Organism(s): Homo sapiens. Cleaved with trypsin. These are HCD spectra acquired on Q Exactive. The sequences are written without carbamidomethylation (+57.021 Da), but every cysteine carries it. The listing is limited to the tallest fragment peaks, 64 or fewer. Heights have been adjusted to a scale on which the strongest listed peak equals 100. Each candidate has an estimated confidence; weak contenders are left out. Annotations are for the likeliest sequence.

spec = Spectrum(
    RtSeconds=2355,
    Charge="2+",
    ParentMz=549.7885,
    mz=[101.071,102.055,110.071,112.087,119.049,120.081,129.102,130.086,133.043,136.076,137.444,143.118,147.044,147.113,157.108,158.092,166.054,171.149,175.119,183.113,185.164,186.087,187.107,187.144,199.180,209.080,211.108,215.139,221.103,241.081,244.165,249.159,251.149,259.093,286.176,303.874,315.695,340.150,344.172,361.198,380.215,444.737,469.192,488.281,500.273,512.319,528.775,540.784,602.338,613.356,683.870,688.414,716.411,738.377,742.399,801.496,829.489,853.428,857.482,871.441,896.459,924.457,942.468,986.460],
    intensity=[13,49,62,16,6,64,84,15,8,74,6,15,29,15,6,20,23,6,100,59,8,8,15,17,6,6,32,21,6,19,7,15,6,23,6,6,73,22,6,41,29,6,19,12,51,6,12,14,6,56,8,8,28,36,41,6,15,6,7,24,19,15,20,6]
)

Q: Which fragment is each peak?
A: 101.071 -> immonium Q, 102.055 -> immonium E, 112.087 -> immonium R-NH3, 157.108 -> y1-H2O, 158.092 -> y1-NH3, 175.119 -> y1, 183.113 -> a2, 211.108 -> b2, 241.081 -> internal EE-H2O, 259.093 -> internal EE, 315.695 -> y4^2+, 340.150 -> b3, 344.172 -> y2-NH3, 361.198 -> y2, 380.215 -> y5^2+, 444.737 -> y6^2+, 469.192 -> b4, 500.273 -> y3-NH3, 540.784 -> precursor-H2O^2+, 613.356 -> y4-NH3, 738.377 -> b6, 742.399 -> y5-NH3, 871.441 -> y6-NH3, 896.459 -> a7, 924.457 -> b7

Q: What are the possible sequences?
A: (-17.03)-QVEELRWR
Posterior probability: 0.95

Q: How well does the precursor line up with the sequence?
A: The expected m/z is 549.7882, making the error +0.6 ppm.